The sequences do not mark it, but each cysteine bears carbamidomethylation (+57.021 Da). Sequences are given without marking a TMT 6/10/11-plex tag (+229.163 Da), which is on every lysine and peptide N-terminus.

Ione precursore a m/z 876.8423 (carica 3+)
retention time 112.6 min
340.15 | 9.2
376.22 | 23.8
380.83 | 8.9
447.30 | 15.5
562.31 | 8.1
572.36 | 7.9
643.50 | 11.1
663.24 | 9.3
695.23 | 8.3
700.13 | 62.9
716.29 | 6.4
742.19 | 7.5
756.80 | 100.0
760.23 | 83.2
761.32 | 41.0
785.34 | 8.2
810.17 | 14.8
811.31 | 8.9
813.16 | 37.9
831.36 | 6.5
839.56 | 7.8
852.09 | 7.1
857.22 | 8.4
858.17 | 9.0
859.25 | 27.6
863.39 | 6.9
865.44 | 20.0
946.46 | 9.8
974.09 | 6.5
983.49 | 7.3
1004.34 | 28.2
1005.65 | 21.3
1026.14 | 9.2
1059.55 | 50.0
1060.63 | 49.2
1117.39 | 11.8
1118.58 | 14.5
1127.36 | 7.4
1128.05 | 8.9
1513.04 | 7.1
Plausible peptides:
1. LLFITEIPELILEDPSEAK (almost certain)
Modifications: only the fixed ones
Elemental formula: C117[13C]8H204N22[15N]2O36
Calculated mass: 2627.5079 Da
Error: -1.1 ppm
Matched intensity: 69%
Bond coverage: 11 of 18
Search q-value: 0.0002
Protein's organism: Homo sapiens
Measured neutral mass: 2627.505 Da
Order not shown by the fragments: L1-I4, T5-E6, P8-E9, E13-D14, S16-E17
Peak identities:
340.15 | 9.2 ?
376.22 | 23.8 y1
380.83 | 8.9 y5^2
447.30 | 15.5 y2
562.31 | 8.1 ?
572.36 | 7.9 ?
643.50 | 11.1 b9^2
663.24 | 9.3 y4
695.23 | 8.3 ?
700.13 | 62.9 b10^2
716.29 | 6.4 b4
742.19 | 7.5 y5-H2O
756.80 | 100.0 b11^2
760.23 | 83.2 y5
761.32 | 41.0 y5+i
785.34 | 8.2 y12^2
810.17 | 14.8 ?
811.31 | 8.9 ?
813.16 | 37.9 b12^2
831.36 | 6.5 ?
839.56 | 7.8 ?
852.09 | 7.1 ?
857.22 | 8.4 y6-H2O
858.17 | 9.0 ?
859.25 | 27.6 ?
863.39 | 6.9 ?
865.44 | 20.0 ?
946.46 | 9.8 b6
974.09 | 6.5 ?
983.49 | 7.3 b15^2
1004.34 | 28.2 y7
1005.65 | 21.3 ?
1026.14 | 9.2 ?
1059.55 | 50.0 b7
1060.63 | 49.2 ?
1117.39 | 11.8 y8
1118.58 | 14.5 b18-H2O^2 or b18-NH3^2
1127.36 | 7.4 b18^2
1128.05 | 8.9 ?
1513.04 | 7.1 ?

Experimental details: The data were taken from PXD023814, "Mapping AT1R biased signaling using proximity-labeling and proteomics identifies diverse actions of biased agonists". Species sampled: Homo sapiens. Conditions of this sample: material: cells (streptavidin-enriched proximity-labeled proteins); genotype: doxycycline-inducible AT1R-APEX overexpression; extract: biotin-streptavidin enrichment; method: TMT multiplexed labeling, Orbitrap. The protease used was trypsin. The technique used to fragment the peptides was CID. MS2 resolution: low (0.5 m/z tolerance).